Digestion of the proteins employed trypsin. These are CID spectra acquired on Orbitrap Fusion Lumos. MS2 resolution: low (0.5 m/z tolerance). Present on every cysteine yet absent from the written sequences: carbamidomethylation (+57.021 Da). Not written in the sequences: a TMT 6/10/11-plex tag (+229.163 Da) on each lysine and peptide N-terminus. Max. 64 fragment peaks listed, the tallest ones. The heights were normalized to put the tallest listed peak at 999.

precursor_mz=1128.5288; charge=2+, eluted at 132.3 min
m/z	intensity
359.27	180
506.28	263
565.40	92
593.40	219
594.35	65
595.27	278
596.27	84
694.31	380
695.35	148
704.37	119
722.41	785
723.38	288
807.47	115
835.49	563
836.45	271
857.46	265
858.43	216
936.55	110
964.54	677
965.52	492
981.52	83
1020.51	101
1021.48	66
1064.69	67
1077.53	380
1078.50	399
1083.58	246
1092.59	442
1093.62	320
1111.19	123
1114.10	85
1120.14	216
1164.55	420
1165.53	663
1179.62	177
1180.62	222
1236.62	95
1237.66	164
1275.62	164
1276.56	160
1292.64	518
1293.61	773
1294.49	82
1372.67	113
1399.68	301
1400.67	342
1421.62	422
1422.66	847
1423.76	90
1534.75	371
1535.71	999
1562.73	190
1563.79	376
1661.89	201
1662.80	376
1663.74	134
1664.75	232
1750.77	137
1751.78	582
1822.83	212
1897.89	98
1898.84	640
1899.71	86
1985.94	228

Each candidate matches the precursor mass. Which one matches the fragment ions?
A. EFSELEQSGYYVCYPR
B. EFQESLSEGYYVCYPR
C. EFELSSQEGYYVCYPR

A (EFSELEQSGYYVCYPR). The matched b and y ions number 24 for A, 15 for B and 16 for C.

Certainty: 0.99
Labelled peaks:
  595.27 y4
  694.31 y5
  857.46 y6
  1020.51 y7
  1077.53 y8
  1164.55 y9
  1292.64 y10
  1421.62 y11
  1534.75 y12
  1750.77 y14
  1897.89 y15
  359.27 b1
  506.28 b2
  593.40 b3
  722.41 b4
  835.49 b5
  964.54 b6
  1092.59 b7
  1179.62 b8
  1236.62 b9
  1399.68 b10
  1562.73 b11
  1661.89 b12
  1275.62 y10-NH3
  704.37 b4-H2O
  565.40 a3
  807.47 a5
  936.55 a6
  1064.69 a7
  594.35 b3 isotope
  596.27 y4 isotope
  695.35 y5 isotope
  723.38 b4 isotope
  836.45 b5 isotope
  965.52 b6 isotope
  1021.48 y7 isotope
  1093.62 b7 isotope
  1276.56 y10-NH3 isotope